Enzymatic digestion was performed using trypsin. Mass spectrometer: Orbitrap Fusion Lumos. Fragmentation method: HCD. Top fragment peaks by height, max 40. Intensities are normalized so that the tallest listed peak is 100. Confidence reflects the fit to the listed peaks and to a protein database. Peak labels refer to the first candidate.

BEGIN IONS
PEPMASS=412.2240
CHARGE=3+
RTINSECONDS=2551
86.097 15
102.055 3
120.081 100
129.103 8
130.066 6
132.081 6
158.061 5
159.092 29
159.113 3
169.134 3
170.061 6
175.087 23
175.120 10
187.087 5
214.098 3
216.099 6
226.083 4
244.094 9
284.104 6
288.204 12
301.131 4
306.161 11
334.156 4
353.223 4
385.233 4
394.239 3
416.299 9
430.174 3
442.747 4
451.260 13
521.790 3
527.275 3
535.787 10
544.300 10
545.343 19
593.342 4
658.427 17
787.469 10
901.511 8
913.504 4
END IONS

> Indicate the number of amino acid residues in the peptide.
The peptide is 9 residues long.

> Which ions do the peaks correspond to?
- 86.10: imm(L/I)
- 102.06: imm(E)
- 120.08: imm(F)
- 159.09: imm(W)
- 175.12: y1+
- 216.10: internal NE-CO
- 226.08: internal NE-H2O
- 244.09: internal NE
- 288.20: y2+
- 301.13: internal WN
- 306.16: a2+
- 334.16: b2+
- 385.23: y6-H2O++
- 394.24: y6++
- 416.30: y3+
- 430.17: internal WNE
- 442.75: y7-NH3++
- 451.26: y7++
- 535.79: y8-NH3++
- 544.30: y8++
- 545.34: y4+
- 658.43: y5+
- 787.47: y6+
- 901.51: y7+

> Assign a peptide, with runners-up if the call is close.
FWNEIEKLR [99%]

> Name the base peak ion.
At m/z 120.081: imm(F), corresponding to the immonium ion of phenylalanine.